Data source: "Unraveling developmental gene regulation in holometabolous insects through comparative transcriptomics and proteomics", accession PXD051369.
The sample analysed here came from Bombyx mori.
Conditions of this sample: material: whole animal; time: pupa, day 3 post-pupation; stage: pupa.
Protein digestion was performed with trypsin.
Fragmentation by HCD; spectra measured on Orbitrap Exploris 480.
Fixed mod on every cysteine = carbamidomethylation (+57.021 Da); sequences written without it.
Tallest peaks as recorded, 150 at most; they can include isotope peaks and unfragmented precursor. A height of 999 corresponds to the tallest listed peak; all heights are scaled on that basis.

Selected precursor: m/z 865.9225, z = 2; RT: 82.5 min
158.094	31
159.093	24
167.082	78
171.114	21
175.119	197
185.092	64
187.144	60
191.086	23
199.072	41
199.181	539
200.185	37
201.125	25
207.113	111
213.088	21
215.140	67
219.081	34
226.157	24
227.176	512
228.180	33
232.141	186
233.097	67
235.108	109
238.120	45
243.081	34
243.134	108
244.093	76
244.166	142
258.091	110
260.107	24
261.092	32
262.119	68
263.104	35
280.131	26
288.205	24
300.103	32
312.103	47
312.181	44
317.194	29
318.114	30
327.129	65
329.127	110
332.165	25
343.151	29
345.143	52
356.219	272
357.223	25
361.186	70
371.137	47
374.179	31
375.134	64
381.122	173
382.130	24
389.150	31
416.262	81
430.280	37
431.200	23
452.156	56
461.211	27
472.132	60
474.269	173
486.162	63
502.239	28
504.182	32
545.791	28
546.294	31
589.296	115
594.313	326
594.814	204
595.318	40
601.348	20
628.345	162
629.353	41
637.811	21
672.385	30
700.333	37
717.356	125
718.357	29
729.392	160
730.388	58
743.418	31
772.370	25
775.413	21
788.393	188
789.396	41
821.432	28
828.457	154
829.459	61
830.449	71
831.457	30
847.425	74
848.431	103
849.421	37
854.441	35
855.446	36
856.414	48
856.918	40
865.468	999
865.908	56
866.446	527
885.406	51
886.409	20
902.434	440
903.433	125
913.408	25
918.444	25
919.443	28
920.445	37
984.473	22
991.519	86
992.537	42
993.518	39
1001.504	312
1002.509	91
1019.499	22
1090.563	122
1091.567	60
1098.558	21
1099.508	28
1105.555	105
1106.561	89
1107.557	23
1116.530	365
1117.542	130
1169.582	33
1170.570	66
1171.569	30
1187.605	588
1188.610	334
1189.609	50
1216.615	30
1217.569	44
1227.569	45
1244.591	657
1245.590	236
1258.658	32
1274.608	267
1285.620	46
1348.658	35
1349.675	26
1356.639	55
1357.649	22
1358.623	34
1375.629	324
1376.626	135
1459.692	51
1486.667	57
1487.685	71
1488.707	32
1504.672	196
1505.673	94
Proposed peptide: LLEMGADVNAQDLEGR
ID confidence: 99%
PTMs: none
Calculated monoisotopic mass: 1729.8305 Da
Explained intensity: 44%
Backbone bonds with an ion: 13 of 15
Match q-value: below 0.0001
Residues whose order the peaks leave open: G5-A6
Marked peaks: 158.09 y1-NH3; 175.12 y1; 199.18 a2; 200.19 a2 isotope; 215.14 int. LE-CO; 227.18 b2; 228.18 b2 isotope; 232.14 y2; 233.10 int. EM-CO; 243.08 int. EM-H2O; 243.13 int. LE; 244.09 int. QD; 260.11 int. MGA; 261.09 int. EM; 300.10 int. EMG-H2O; 318.11 int. EMG; 356.22 b3; 357.22 b3 isotope; 361.19 y3; 375.13 int. MGAD; 389.15 int. EMGA; 431.20 int. LEMG; 474.27 y4; 589.30 y5; 700.33 y6-NH3; 717.36 y6; 718.36 y6 isotope; 788.39 y7; 789.40 y7 isotope; 885.41 y8-NH3; 886.41 y8-NH3 isotope; 902.43 y8; 903.43 y8 isotope; 984.47 y9-NH3; 1001.50 y9; 1002.51 y9 isotope; 1099.51 y10-NH3; 1116.53 y10; 1117.54 y10 isotope; 1227.57 y12-NH3; 1244.59 y12; 1245.59 y12 isotope; 1375.63 y13; 1376.63 y13 isotope; 1486.67 y14-H2O; 1504.67 y14; 1505.67 y14 isotope